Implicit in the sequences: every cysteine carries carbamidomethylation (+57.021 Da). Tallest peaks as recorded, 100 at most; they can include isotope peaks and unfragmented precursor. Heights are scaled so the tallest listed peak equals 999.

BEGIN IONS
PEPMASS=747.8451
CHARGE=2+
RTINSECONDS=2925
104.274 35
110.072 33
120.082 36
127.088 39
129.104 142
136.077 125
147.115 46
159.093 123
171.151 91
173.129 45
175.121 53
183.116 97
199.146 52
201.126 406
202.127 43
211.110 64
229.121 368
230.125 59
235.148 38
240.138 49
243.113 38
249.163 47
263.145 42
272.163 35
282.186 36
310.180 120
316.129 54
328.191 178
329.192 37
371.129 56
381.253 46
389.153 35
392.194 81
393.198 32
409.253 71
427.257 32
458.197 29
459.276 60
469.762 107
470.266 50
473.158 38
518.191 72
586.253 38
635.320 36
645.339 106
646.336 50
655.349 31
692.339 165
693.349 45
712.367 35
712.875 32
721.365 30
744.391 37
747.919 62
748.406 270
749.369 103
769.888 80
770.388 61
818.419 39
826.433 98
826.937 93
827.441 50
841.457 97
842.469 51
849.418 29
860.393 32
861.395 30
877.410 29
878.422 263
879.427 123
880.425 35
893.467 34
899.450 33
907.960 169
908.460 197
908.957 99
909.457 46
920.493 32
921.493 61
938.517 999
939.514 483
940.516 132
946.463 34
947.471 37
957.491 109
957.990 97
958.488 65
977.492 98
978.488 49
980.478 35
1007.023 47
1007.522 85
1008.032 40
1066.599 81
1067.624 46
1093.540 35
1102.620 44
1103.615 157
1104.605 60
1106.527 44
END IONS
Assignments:
- 175.121: y1 +R
- 635.320: y6
- 692.339: y7 +G
- 878.422: y8 +W
- 977.492: y9 +V
- 1106.527: y10 +E
- 389.153: b3 +DSW
- 518.191: b4 +E
- 159.093: W immonium
- 693.349: y7 isotope
- 879.427: y8 isotope
- 880.425: y8 2nd isotope
- 978.488: y9 isotope
Candidates:
  DSWEVWGSASTNR, highly likely
Mods: none | Molecular formula: C64H91N19O23 | Monoisotopic mass: 1493.6535 Da | Mass error: +14.8 ppm | Bond coverage: 6 of 12 | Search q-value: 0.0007 | From protein: ADP-ribosylation factor GTPase-activating protein 1 (ARFGAP1, Q8N6T3) | Protein positions: 362-374 | Neutral mass: 1493.676 Da

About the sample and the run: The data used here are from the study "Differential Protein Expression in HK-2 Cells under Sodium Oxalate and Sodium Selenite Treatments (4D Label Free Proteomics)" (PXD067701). Taxon: Homo sapiens. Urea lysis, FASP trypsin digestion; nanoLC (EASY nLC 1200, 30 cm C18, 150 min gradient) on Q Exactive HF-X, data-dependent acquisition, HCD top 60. The sample: strain: HK-2; material: cells; treatment: sodium oxalate. Proteins were proteolysed with trypsin. How were the ions fragmented? By HCD.